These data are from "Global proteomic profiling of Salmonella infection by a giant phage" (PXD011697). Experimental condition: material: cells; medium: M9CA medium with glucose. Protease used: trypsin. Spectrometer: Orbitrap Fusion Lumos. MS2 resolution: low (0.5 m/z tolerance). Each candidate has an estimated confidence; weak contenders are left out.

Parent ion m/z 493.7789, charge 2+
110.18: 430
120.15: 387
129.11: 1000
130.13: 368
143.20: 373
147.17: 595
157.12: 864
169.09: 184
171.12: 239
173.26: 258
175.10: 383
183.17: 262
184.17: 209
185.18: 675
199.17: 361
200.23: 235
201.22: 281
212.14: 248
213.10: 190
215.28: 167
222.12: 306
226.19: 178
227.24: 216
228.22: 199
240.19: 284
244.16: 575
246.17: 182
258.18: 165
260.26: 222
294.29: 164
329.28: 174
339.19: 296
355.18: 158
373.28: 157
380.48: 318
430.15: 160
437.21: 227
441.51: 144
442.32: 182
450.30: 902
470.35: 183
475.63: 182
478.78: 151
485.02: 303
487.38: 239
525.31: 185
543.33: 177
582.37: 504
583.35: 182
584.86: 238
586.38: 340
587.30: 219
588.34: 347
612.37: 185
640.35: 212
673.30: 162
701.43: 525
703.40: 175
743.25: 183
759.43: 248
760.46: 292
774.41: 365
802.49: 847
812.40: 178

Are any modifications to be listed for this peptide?
No, there is none to report.

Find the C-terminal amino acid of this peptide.
Lysine, K.

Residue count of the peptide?
9 residues in total.

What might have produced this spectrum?
SPTDVNLIK 99%

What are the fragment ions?
y1 147.17, y2 260.26, y3 373.28, y4 487.38, y4^2+ 244.16, y5 586.38, y6 701.43, y7 802.49, y8^2+ 450.30, b2 185.18, y1-H2O 129.11, y4-NH3 470.35, a2 157.12, a3 258.18, precursor-H2O^2+ 485.02

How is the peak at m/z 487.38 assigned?
m/z 487.38, ion y4, the last 4 residues (NLIK), charge 1+.

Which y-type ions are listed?
y1, y2, y3, y4, y5, y6, y7 and y8.